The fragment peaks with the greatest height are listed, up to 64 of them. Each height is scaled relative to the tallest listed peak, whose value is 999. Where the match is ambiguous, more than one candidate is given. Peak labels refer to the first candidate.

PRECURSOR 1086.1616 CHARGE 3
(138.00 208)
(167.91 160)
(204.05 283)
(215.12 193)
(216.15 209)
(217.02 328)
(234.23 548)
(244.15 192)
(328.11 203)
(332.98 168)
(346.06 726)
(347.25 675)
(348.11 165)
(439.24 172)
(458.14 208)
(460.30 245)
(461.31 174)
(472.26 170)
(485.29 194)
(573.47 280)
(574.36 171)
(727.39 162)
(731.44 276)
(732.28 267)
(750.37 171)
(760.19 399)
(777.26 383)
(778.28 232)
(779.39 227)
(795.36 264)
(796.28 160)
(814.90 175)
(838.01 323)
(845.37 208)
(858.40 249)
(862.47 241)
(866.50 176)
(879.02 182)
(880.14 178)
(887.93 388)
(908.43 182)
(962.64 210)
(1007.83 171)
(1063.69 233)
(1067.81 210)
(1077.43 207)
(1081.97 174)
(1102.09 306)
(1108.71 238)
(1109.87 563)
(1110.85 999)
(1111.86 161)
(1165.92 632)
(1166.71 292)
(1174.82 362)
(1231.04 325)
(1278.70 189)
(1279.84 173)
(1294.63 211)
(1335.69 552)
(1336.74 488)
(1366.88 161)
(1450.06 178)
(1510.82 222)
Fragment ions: 215.12 [b2-H2O], 216.15 [y2-H2O], 234.23 [y2], 347.25 [y3], 458.14 [b4-H2O], 460.30 [y4], 573.47 [y5], 731.44 [y7], 862.47 [y8], 887.93 [y19++], 1063.69 [y11], 1077.43 [b10-H2O], 1081.97 [y22++], 1109.87 [y23++], 1231.04 [y25++], 1278.70 [y14], 1279.84 [y14 isotope], 1335.69 [y15], 1336.74 [y15 isotope]
Call: ECENCDCLQGFQLTHSLGGGTGSGMGTLLISK 90%
PTMs: none | Monoisotopic mass: 3255.4669 Da | Matched intensity: 35% | From protein: Tubulin beta-3 chain (Tubb3, Q9ERD7) | Residues: 123-154 | Species: Mus musculus

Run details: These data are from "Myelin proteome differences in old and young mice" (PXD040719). The sample is from Mus musculus. Sample conditions: strain: C57BL/6J; material: sciatic nerve myelin fraction (pooled nerves); extract: myelin isolated by sucrose gradient ultracentrifugation. The peptides come from proteins digested with trypsin. The spectra come from Orbitrap Fusion Lumos, and fragmentation was by HCD. The fragment scans are low resolution (about ±0.5 m/z).